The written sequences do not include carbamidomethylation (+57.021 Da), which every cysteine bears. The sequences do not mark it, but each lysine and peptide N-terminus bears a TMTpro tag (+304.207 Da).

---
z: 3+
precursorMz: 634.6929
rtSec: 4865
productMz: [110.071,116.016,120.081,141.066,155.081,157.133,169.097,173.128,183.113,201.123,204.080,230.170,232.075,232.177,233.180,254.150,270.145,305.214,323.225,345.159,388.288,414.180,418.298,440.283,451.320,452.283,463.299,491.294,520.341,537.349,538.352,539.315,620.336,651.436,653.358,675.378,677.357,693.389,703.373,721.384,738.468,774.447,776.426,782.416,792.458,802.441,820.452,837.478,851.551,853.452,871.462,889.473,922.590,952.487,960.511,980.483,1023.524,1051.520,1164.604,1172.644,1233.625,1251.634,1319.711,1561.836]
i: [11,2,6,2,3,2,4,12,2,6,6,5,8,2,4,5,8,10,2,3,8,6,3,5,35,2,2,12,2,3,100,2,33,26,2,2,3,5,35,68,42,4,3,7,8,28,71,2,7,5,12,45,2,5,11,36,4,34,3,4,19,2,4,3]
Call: WETVCALSISK (confidence 99%)
PTMs: only the fixed ones
Chemical formula: C73[13C]14H142N16[15N]4O24S
Calculated monoisotopic mass: 1901.0578 Da
Matched intensity: 76%
Cleavages seen: 10 of 10
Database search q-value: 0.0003
Precursor neutral mass: 1901.057 Da
Residues the ladder does not order: none
Matched peaks:
ion	m/z
internal-TV-CO	173.128
internal-TV-H2O	183.113
internal-TV	201.123
internal-CA-CO	204.080
internal-CA	232.075
intact tag	305.214
internal-CAL	345.159
y1	451.320
a1	463.299
b1	491.294
y2-H2O	520.341
y2	538.352
b2	620.336
y3	651.436
a3	693.389
b3-H2O	703.373
b3	721.384
y4	738.468
a4	792.458
b4-H2O	802.441
b4	820.452
y5	851.551
y6	922.590
a5	952.487
b5	980.483
a6	1023.524
b6	1051.520
b7	1164.604
b8-H2O	1233.625
b8	1251.634

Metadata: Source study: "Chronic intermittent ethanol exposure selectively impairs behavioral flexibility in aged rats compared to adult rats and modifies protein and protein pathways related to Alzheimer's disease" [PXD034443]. Organism: Rattus norvegicus. Recorded for this sample: material: hippocampus; time: aged (70 weeks old at start); tmt mix: ethanol gavage and water gavage rats; fraction: 15. Protease used: trypsin. Measurements were performed with Q Exactive HF as the instrument.